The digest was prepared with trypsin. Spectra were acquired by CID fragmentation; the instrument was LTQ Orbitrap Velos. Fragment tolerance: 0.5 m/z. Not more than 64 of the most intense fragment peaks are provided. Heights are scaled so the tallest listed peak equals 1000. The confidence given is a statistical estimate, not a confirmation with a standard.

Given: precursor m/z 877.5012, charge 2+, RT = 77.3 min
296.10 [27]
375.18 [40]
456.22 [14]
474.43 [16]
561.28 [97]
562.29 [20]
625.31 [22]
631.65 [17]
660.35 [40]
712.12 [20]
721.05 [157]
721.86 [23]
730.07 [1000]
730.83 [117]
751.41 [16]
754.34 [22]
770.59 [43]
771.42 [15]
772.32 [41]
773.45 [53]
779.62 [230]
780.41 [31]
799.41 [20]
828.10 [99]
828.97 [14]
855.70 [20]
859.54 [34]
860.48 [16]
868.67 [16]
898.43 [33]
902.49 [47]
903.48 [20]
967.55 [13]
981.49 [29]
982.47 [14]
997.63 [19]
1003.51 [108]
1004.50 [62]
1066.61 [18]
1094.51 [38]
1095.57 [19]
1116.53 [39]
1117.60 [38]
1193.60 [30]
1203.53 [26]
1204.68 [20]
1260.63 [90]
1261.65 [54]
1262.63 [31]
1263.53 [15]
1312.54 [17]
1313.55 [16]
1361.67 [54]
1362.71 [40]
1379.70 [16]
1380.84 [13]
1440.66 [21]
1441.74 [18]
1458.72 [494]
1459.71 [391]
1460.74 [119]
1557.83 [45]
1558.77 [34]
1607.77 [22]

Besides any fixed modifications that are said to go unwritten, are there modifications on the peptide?
The answer is no.

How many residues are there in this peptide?
Length: 17 residues.

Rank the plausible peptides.
VPVPTGSLTELVSVLDK - 99%

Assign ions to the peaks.
b3+ 296.10, y5+ 561.28, y5+ isotope 562.29, y6+ 660.35, y14-H2O++ 721.05, y14++ 730.07, b8+ 751.41, y7+ 773.45, y15++ 779.62, y16++ 828.10, y8+ 902.49, y8+ isotope 903.48, b10+ 981.49, b10+ isotope 982.47, y9+ 1003.51, y9+ isotope 1004.50, b11+ 1094.51, b11+ isotope 1095.57, y10+ 1116.53, b12+ 1193.60, y11+ 1203.53, y11+ isotope 1204.68, y12+ 1260.63, y12+ isotope 1261.65, b14+ 1379.70, b14+ isotope 1380.84, y14-H2O+ 1440.66, y14+ 1458.72, y14+ isotope 1459.71, y15+ 1557.83, y15+ isotope 1558.77, b16+ 1607.77